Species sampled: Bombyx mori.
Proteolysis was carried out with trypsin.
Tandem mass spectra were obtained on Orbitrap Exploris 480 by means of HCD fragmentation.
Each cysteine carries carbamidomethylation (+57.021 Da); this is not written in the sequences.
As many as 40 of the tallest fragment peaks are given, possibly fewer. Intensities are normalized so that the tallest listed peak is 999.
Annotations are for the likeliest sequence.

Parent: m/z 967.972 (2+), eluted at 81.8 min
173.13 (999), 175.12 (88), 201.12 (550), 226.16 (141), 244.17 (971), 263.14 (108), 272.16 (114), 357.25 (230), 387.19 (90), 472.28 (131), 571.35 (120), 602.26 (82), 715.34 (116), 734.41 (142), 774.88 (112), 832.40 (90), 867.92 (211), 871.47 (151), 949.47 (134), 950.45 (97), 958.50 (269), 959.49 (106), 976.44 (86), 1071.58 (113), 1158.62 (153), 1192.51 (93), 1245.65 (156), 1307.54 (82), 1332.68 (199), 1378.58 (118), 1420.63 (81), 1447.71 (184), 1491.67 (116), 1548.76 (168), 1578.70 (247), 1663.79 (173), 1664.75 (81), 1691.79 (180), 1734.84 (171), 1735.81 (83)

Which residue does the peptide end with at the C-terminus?
Lysine [K].

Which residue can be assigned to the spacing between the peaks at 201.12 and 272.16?
Spacing 71.04 -> alanine (A), residue mass 71.04.

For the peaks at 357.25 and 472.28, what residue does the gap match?
The residue mass of aspartate (D) is 115.03, which matches the gap of 115.03.

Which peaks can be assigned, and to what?
173.13: a2, 244.17: y2, 201.12: b2, 958.50: y8, 1578.70: b15, 357.25: y3, 867.92: y16^2, 1332.68: y12, 1447.71: y13, 1691.79: b16, 1663.79: y15, 1734.84: y16, 1548.76: y14, 1245.65: y11, 1158.62: y10, 871.47: y7, 734.41: y6, 226.16: y2-H2O, 472.28: y4, 571.35: y5, 272.16: b3, 1071.58: y9, 774.88: y14^2, 263.14: internal YV, 387.19: b4, 832.40: y15^2

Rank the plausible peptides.
SIADTDSSSLSHYVDLPK (0.99)

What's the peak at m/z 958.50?
m/z 958.50 is y8: the last 8 residues (SHYVDLPK), charge 1+.

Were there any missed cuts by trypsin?
None present.

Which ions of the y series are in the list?
y2, y3, y4, y5, y6, y7, y8, y9, y10, y11, y12, y13, y14, y15 and y16.

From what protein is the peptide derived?
Nesprin-1 (A0A8R2LZE5), residues 13940 to 13957 (other genes whose proteins hold it: 8).